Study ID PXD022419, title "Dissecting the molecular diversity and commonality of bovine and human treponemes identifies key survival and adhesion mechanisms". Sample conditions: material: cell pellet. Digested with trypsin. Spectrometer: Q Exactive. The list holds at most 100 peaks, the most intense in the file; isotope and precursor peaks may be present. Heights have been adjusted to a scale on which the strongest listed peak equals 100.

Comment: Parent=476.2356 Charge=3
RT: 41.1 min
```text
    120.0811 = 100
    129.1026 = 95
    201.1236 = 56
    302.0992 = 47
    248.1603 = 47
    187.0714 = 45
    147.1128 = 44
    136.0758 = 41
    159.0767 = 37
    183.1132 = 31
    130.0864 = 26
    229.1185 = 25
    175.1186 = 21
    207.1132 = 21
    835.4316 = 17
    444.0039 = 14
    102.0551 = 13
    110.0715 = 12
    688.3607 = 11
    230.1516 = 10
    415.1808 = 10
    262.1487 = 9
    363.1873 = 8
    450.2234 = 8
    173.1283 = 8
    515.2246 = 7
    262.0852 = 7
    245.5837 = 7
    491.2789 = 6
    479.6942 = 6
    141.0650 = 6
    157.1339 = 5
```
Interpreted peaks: 120.0811 [imm(F)], 129.1026 [y1-18], 130.0864 [y1-17], 147.1128 [y1], 159.0767 [int. DA-28], 187.0714 [int. DA], 201.1236 [a2], 229.1185 [b2], 230.1516 [y2-18], 248.1603 [y2], 262.0852 [int. NM[Oxidation]], 302.0992 [int. DAD], 363.1873 [y3], 415.1808 [b4], 450.2234 [y7^2], 491.2789 [y4], 688.3607 [y6-64], 835.4316 [y7-64]
Proposed sequence: LDADIFNM[Oxidation]KDTK
Estimated confidence: 0.99
Precursor mass error: +2.8 ppm
Intensity explained: 75%
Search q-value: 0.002
Protein: Flavodoxin (FUT82_06030, A0A0B7GVF8)
Residues whose order the peaks leave open: L1-D2, A3-D4, F6-M8